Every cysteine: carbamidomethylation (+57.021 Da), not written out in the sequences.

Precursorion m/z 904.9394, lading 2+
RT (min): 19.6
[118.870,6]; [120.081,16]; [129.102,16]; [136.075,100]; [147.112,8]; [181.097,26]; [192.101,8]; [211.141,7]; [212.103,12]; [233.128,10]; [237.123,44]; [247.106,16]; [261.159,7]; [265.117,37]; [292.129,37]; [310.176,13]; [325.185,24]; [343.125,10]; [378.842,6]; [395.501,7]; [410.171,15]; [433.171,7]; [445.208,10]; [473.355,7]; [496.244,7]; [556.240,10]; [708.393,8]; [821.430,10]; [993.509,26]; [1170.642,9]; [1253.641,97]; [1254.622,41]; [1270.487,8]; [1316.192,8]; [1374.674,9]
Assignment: YTYQPYGDLLDAVYK, high
Molecular formula: C86H121N17O26
Explained intensity: 60%
Source protein: Putative bifunctional amine oxidase DDB_G0291301 (DDB_G0291301, Q54EW2)
Protein positions: 646-660
Ion assignments:
  147.112 y1+ +K
  310.176 y2+ +Y
  708.393 y6+
  1253.641 y11+
  265.117 b2+ +YT
  556.240 b4+ +YQ
  129.102 y1-H2O+
  247.106 b2-H2O+
  410.171 b3-H2O+
  237.123 a2+
  292.129 YQ internal
  433.171 PYGD internal
  136.075 imm Y

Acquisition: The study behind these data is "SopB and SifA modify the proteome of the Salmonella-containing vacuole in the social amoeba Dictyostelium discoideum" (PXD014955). Species in the dataset: Dictyostelium discoideum and Salmonella enterica subsp. enterica serovar Typhimurium str. 14028S. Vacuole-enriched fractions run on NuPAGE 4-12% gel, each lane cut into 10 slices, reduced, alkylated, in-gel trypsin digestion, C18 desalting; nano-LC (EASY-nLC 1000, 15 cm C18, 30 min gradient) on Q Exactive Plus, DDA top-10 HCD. Sample conditions: fraction: gel slice 2. The proteins had been digested by trypsin. Precursor fragmentation: HCD.